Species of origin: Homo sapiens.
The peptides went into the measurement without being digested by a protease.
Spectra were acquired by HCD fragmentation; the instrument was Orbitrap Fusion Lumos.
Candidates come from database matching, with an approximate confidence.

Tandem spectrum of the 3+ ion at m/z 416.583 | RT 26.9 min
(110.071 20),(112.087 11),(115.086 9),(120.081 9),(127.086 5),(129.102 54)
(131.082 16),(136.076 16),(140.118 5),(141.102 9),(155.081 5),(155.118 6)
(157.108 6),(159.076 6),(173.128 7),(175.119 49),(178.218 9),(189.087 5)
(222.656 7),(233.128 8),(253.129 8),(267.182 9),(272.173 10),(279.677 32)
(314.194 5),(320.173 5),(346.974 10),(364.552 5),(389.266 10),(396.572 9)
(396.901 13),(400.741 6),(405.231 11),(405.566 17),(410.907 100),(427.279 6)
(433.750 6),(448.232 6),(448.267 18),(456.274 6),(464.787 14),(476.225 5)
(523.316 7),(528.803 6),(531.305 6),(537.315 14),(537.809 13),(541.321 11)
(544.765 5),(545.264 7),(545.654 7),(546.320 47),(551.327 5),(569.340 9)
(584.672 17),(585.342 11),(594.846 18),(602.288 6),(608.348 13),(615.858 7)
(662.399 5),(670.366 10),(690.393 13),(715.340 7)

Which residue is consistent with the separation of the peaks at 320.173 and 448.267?
It works out to 128.094, which fits lysine (K) (residue mass 128.095).

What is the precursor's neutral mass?
It comes to 1246.727 Da, via (m/z − 1.00728) × 3.

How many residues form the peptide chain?
9 residues.

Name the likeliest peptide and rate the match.
1. RYKIENIRR: 0.99

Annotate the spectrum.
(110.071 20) [?],(112.087 11) [imm(R-NH3)],(115.086 9) [?],(120.081 9) [?],(127.086 5) [?],(129.102 54) [?]
(131.082 16) [?],(136.076 16) [imm(Y)],(140.118 5) [?],(141.102 9) [?],(155.081 5) [?],(155.118 6) [?]
(157.108 6) [y1-H2O],(159.076 6) [?],(173.128 7) [?],(175.119 49) [y1],(178.218 9) [?],(189.087 5) [?]
(222.656 7) [y3++],(233.128 8) [?],(253.129 8) [?],(267.182 9) [?],(272.173 10) [b4-H2O++],(279.677 32) [y4++]
(314.194 5) [y2-NH3],(320.173 5) [b2],(346.974 10) [?],(364.552 5) [y8+++],(389.266 10) [?],(396.572 9) [?]
(396.901 13) [?],(400.741 6) [y6++],(405.231 11) [?],(405.566 17) [?],(410.907 100) [precursor-NH3+++],(427.279 6) [y3-NH3]
(433.750 6) [?],(448.232 6) [?],(448.267 18) [b3],(456.274 6) [y7-NH3++],(464.787 14) [y7++],(476.225 5) [?]
(523.316 7) [?],(528.803 6) [b8-NH3++],(531.305 6) [?],(537.315 14) [b8++],(537.809 13) [y8-NH3++],(541.321 11) [y4-NH3]
(544.765 5) [?],(545.264 7) [?],(545.654 7) [?],(546.320 47) [y8++],(551.327 5) [?],(569.340 9) [?]
(584.672 17) [?],(585.342 11) [?],(594.846 18) [?],(602.288 6) [?],(608.348 13) [?],(615.858 7) [?]
(662.399 5) [a5],(670.366 10) [y5-NH3],(690.393 13) [b5],(715.340 7) [?]